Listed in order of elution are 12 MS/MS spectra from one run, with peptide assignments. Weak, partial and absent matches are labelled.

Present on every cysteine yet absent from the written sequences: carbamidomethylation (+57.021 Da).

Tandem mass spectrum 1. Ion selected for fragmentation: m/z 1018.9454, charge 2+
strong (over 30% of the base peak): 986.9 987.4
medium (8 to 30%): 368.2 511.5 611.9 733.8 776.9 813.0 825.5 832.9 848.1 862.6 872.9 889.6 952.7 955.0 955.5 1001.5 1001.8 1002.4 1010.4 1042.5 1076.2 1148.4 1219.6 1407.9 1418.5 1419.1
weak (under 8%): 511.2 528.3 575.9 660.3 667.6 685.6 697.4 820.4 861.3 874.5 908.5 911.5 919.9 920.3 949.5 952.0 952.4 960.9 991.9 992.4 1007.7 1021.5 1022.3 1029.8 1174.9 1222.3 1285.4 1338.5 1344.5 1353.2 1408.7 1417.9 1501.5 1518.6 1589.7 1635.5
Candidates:
1. LAEQAERYDEM(+15.99)VEYM(+15.99)K | likely, 65%
2. M(+15.99)SGRGDEEGTAQAAAAEVDR | long shot, 10%
Fragment annotation, taking the likeliest candidate: {"y5": 685.6, "y13++": 862.6, "y9-NH3": 1222.3, "y8 or b9": 1076.2}

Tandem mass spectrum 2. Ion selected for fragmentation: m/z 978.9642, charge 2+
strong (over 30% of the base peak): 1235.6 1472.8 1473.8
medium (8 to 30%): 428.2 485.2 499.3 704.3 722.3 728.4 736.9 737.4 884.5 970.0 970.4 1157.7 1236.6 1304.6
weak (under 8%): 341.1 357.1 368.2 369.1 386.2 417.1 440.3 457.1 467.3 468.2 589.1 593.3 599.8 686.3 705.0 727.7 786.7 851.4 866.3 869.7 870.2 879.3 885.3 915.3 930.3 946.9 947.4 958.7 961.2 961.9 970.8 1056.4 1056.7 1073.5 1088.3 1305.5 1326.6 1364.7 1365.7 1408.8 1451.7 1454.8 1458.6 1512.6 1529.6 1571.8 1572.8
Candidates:
1. QAGEVPAM(+15.99)TGDGVNDAPALK | near certain, 99%
Theoretical neutral mass: 1955.9259 Da | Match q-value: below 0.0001 | Taxon: Prymnesium parvum | Residues whose order the peaks leave open: Q1-E4, P6-A7, T9-D11, G12-V13, N14-D15, P17-K20
Fragment annotation: {"y4": 428.2, "y5": 499.3, "y7": 728.4, "y9": 884.5, "y12": 1157.7, "y13": 1304.6, "y15": 1472.8, "y15++": 736.9, "y16": 1571.8, "b4": 386.2, "b5": 485.2, "b11": 1073.5, "b15": 1458.6, "b16": 1529.6, "y15-H2O": 1454.8, "b4-H2O": 368.2, "b4-NH3": 369.1, "b5-H2O": 467.3, "b11-NH3": 1056.4, "b14-NH3": 1326.6, "b16-NH3": 1512.6, "precursor-H2O++": 970.0, "y9 13C": 885.3, "y13 13C": 1305.5, "y15 13C": 1473.8, "y16 13C": 1572.8}

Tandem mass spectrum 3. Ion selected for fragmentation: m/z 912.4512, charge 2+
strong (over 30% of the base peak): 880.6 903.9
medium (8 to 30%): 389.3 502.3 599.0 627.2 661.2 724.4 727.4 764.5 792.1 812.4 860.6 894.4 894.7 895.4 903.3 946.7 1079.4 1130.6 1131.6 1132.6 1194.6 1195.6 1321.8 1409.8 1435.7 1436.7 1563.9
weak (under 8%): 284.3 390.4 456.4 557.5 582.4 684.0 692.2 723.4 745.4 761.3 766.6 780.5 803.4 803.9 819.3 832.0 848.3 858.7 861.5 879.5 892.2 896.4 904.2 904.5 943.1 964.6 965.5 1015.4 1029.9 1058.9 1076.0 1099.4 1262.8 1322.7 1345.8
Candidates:
1. SITISKDDTVM(+15.99)LDGAGGK | near certain, 99%
Theoretical neutral mass: 1822.8982 Da | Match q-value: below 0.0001 | Taxon: Prymnesium parvum | Residues whose order the peaks leave open: S1-I2, T3-I4, T9-V10, M11-D13, G14-A15, G16-K18
Fragment annotation: {"y5": 389.3, "y8": 764.5, "y10": 964.6, "y11": 1079.4, "y12": 1194.6, "y14": 1409.8, "y16++": 812.4, "b5": 502.3, "b7": 745.4, "b8": 860.6, "b13": 1435.7, "b15": 1563.9, "y16-H2O++": 803.4, "b3-H2O": 284.3, "b7-H2O": 727.4, "precursor-H2O++": 903.9, "y5 13C": 390.4, "b8 13C": 861.5, "y12 13C": 1195.6, "b13 13C": 1436.7}

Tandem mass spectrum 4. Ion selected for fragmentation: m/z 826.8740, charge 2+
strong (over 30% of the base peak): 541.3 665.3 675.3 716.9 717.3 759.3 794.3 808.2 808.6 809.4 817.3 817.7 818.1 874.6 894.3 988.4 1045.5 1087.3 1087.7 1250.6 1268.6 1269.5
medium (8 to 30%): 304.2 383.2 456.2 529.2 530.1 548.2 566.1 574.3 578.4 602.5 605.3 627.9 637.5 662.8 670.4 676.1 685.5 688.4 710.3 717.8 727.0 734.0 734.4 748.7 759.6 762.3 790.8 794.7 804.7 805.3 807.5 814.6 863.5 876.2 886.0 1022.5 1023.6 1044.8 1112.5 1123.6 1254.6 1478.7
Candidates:
1. MGDVYVNDAFGTAHR | near certain, 99%
Theoretical neutral mass: 1651.7413 Da | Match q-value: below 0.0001 | Taxon: Prymnesium parvum | Residues whose order the peaks leave open: M1-D3, G11-T12, A13-H14
Fragment annotation: {"y3": 383.2, "y5": 541.3, "y6": 688.4, "y7": 759.3, "y8": 874.6, "y9": 988.4, "y10": 1087.7, "y11": 1250.6, "y12++": 675.3, "b3": 304.2, "b5": 566.1, "b6": 665.3, "b8": 894.3, "b10": 1112.5, "b14": 1478.7, "y6-H2O": 670.4, "b5-H2O": 548.2, "b7-NH3": 762.3, "a6": 637.5, "precursor-H2O++": 817.7}

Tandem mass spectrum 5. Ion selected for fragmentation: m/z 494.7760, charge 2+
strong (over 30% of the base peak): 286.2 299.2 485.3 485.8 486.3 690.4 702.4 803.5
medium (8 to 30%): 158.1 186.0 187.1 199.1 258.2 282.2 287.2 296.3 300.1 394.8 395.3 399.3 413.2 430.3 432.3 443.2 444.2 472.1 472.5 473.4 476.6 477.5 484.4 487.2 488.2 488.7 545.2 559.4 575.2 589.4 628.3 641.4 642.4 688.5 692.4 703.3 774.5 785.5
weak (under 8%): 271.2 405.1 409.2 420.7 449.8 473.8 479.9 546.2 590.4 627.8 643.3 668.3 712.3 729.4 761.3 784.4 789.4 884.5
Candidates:
1. NALMEIGLK | near certain, 99%
Theoretical neutral mass: 987.5423 Da | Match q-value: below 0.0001 | Taxon: Prymnesium parvum | Residues whose order the peaks leave open: N1-A2, E5-G7, L8-K9
Fragment annotation: {"y5": 559.4, "y6": 690.4, "y7": 803.5, "b2": 186.0, "b3": 299.2, "b7": 729.4, "y7-H2O": 785.5, "b3-NH3": 282.2, "b7-NH3": 712.3, "a2": 158.1, "a3": 271.2, "b4 or y4": 430.3, "precursor-H2O++": 485.8}

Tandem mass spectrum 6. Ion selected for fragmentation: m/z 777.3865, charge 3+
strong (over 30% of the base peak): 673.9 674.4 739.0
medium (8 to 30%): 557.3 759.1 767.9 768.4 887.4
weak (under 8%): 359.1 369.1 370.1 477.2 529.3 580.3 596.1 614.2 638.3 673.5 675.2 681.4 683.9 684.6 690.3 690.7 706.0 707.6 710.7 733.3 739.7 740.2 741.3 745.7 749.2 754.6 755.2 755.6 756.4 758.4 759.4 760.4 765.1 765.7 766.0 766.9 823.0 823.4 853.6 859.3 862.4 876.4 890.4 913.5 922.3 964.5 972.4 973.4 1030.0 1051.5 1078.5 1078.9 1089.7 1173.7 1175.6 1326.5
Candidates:
1. DRLGDEAVGVVSTEEEREALR | very likely, 90%
Theoretical neutral mass: 2329.1510 Da | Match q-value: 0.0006 | Taxon: Prymnesium parvum | Residues whose order the peaks leave open: L3-D5, A7-G9, V10-E18, A19-L20
Fragment annotation: {"y3": 359.1, "y15++": 823.0, "y16++": 887.4, "y19++": 1030.0, "y20+++": 739.0, "b5": 557.3, "b9": 913.5, "b20++": 1078.5}

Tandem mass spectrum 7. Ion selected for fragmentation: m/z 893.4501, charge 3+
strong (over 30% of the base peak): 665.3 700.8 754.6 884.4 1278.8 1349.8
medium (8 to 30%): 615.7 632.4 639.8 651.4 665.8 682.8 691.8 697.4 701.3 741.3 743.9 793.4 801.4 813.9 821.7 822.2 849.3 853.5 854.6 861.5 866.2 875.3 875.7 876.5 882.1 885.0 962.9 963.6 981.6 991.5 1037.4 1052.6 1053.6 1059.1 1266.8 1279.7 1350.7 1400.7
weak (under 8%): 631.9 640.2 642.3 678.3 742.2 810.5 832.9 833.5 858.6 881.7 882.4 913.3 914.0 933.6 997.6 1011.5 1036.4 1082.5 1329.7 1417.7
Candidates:
1. FSGGSHGFCVGHVAPEAQVGGPIALVK | near certain, 99%
Theoretical neutral mass: 2677.3435 Da | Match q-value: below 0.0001 | Taxon: Prymnesium parvum | Residues whose order the peaks leave open: F1-V10, H12-V13, P15-E16, G21-K27
Fragment annotation: {"y7": 697.4, "y8": 754.6, "y9": 853.5, "y10": 981.6, "y11": 1052.6, "y13": 1278.8, "y13++": 639.8, "y14": 1349.8, "y16++": 793.4, "y17++": 822.2, "b10": 1036.4, "b13": 1329.7, "b13++": 665.3, "b14": 1400.7, "b14++": 700.8, "b16++": 813.9, "b17++": 849.3, "b19++": 962.9, "b20++": 991.5, "b14-H2O++": 691.8, "y9 13C": 854.6, "y13 13C": 1279.7, "y14 13C": 1350.7}

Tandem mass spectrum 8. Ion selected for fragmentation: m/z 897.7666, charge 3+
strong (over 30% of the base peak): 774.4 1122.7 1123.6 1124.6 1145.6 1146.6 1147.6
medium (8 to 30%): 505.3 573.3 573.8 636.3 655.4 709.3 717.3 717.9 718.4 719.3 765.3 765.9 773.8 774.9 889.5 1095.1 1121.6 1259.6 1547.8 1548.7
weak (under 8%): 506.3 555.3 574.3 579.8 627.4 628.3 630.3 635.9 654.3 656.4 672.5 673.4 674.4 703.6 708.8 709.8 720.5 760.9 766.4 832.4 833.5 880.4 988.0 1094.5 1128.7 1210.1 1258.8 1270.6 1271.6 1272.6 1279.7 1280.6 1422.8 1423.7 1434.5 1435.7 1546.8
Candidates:
1. NALKQDNEEDIYLPDTIDVTEQK | very likely, 90%
Theoretical neutral mass: 2690.2923 Da | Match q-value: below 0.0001 | Taxon: Prymnesium parvum | Residues whose order the peaks leave open: N1-Q5, D6-I11, P14-T16, I17-V19, T20-K23
Fragment annotation: {"y4": 505.3, "y7": 832.4, "y10": 1145.6, "y10++": 573.3, "y11": 1258.8, "b5": 555.3, "b11": 1270.6, "b11++": 635.9, "b12++": 717.3, "b13": 1546.8, "b13++": 773.8, "b13-H2O++ or b13-NH3++": 765.3, "y4 13C": 506.3, "y10 13C": 1146.6}

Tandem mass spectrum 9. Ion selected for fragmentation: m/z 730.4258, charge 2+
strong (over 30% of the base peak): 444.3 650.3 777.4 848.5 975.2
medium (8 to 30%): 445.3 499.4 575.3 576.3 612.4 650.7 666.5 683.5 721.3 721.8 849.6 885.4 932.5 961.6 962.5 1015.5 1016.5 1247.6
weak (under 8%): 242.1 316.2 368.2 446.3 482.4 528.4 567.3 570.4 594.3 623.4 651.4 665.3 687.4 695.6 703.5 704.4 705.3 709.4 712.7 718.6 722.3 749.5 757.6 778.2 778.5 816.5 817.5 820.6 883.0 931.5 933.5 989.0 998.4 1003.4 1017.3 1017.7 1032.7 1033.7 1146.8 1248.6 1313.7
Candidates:
1. ITVNAIAPGYVLTK | near certain, 99%
Theoretical neutral mass: 1458.8446 Da | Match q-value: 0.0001 | Taxon: Prymnesium parvum | Residues whose order the peaks leave open: I1-V3, P8-G9, Y10-T13
Fragment annotation: {"y5": 623.4, "y7": 777.4, "y8": 848.5, "y9": 961.6, "y10": 1032.7, "y11": 1146.8, "b5": 499.4, "b6": 612.4, "b7": 683.5, "b13": 1313.7, "y10-NH3": 1015.5, "b5-NH3": 482.4, "b7-H2O": 665.3, "b7-NH3": 666.5, "b9-NH3": 820.6, "precursor-H2O++": 721.3, "y8 13C": 849.6, "y9 13C": 962.5, "y10 13C": 1033.7}

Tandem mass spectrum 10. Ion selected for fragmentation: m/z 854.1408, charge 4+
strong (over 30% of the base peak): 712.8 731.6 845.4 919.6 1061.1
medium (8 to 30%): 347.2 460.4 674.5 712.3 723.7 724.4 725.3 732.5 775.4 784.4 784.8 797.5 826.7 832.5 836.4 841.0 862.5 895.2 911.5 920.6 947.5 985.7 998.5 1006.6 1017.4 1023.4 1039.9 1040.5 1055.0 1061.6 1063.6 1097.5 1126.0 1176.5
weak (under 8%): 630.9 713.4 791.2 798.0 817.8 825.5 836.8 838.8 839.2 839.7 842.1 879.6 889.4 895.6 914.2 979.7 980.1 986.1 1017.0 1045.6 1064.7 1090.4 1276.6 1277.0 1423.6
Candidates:
1. KEAEGCDCLQGFNMTHSLGGGTGSGMGTLLISK | near certain, 99%
Theoretical neutral mass: 3412.5520 Da | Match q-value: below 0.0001 | Residues whose order the peaks leave open: K1-L18, T28-L29, S32-K33
Fragment annotation: {"y3": 347.2, "y4": 460.4, "y6": 674.5, "y7": 731.6, "y8": 862.5, "y9": 919.6, "y10": 1006.6, "y11": 1063.6, "b18++": 1039.9, "b19+++": 712.8, "b21++": 1126.0, "b24+++": 832.5, "b25++": 1276.6, "b26+++": 895.2, "b29+++": 985.7, "b31+++": 1061.1, "y11-H2O": 1045.6, "b22+++ or y24+++": 784.4, "y8-NH3 or b25-H2O+++": 845.4, "b30+++ or y30-H2O+++": 1023.4, "y24++ or b22++": 1176.5, "y7 13C": 732.5, "y9 13C": 920.6, "y11 13C": 1064.7}

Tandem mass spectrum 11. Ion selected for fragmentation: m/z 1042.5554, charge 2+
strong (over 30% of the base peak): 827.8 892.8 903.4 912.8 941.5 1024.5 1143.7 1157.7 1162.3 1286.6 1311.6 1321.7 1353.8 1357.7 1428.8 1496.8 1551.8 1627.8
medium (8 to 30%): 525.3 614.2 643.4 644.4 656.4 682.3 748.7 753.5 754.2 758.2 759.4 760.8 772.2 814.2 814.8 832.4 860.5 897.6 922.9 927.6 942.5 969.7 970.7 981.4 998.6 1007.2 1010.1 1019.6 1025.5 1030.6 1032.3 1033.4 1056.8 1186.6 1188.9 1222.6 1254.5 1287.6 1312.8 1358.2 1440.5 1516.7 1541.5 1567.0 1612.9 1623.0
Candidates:
1. SALEAAIAAETDPVKVEELK | near certain, 99%
Theoretical neutral mass: 2083.1049 Da | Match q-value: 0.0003 | Taxon: Prymnesium parvum | Residues whose order the peaks leave open: S1-A5, A6-I7, T11-D12, P13-V16, E17-L19
Fragment annotation: {"y8": 941.5, "y10": 1157.7, "y11": 1286.6, "y12": 1357.7, "y13": 1428.8, "y15": 1612.9, "b7": 656.4, "b10": 927.6, "b12": 1143.7, "b16": 1567.0, "b19++": 969.7, "b6-H2O": 525.3, "b13-H2O": 1222.6, "b14-H2O": 1321.7, "precursor-H2O++": 1033.4, "y8 13C": 942.5, "y11 13C": 1287.6}

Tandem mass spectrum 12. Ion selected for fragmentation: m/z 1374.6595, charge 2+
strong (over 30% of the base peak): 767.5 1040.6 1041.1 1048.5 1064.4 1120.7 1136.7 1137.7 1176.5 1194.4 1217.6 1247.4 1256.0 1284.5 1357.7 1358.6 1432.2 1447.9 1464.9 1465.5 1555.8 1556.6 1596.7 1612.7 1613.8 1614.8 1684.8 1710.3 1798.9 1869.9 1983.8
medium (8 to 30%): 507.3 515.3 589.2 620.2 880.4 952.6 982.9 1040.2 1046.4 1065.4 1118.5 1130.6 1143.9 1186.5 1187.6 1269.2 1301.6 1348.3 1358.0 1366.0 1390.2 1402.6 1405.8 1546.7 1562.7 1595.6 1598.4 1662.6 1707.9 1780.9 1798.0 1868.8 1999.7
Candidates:
1. HTGPGVLSMANAGPGTNGSQFFLCTVK | very likely, 90%
Theoretical neutral mass: 2747.3160 Da | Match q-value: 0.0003 | Taxon: Prymnesium parvum | Residues whose order the peaks leave open: H1-T2, G3-M9, N11-A12, P14-N17, G18-F21, C24-V26
Fragment annotation: {"y4": 507.3, "y5": 620.2, "y6": 767.5, "y10": 1186.5, "y14": 1555.8, "y15": 1612.7, "y17": 1798.0, "y18": 1868.8, "y25++": 1256.0, "b9": 880.4, "b12": 1136.7, "b17": 1562.7, "b26++": 1301.6, "y17-NH3": 1780.9, "b11-NH3": 1048.5, "b12-H2O": 1118.5, "precursor-H2O++": 1366.0, "b12 13C": 1137.7, "y10 13C": 1187.6}

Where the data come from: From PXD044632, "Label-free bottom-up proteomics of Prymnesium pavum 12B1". Biological source: Prymnesium parvum. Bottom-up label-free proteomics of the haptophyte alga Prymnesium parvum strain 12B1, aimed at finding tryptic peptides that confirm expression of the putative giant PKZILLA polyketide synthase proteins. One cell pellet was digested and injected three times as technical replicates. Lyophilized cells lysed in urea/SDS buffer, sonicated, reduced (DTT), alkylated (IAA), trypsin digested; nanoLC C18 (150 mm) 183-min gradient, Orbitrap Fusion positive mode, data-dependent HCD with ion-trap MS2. The sample: strain: 12B1; material: lyophilized cell pellet; extract: tryptic peptides (urea/SDS lysate). The sample was digested using trypsin. Spectra from Orbitrap Fusion, fragmentation method CID. The fragment scans are low resolution (about ±0.5 m/z).